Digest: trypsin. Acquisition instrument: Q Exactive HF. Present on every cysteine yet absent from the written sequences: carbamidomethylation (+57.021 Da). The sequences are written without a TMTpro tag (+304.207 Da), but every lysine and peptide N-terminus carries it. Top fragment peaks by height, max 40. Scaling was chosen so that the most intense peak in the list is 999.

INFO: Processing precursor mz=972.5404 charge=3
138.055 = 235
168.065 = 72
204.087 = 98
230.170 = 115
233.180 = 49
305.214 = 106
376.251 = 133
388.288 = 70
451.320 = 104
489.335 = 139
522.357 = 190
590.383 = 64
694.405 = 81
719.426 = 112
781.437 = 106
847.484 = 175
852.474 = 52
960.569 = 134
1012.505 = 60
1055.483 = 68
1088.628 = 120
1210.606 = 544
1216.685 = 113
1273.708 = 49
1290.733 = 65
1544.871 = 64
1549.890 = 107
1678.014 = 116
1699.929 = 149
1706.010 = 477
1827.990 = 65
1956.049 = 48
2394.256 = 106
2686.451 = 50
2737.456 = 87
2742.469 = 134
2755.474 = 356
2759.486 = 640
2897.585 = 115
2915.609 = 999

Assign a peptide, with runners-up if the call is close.
AITEQLQQGKPTCASGDAK
Posterior probability: 0.99

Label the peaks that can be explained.
whole tag at 305.214, b1 at 376.251, y1 at 451.320, b2 at 489.335, y2 at 522.357, b3 at 590.383, y4 at 694.405, b4 at 719.426, y5 at 781.437, b5 at 847.484, y6 at 852.474, b6 at 960.569, y7 at 1012.505, b7 at 1088.628, y9 at 1210.606, b8 at 1216.685, b9 at 1273.708, a10 at 1678.014, y11 at 1699.929, b10 at 1706.010, y12 at 1827.990, y13 at 1956.049, b17 at 2394.256, prec at 2915.609

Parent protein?
Nischarin (Nisch, Q4G017), residues 157 to 175.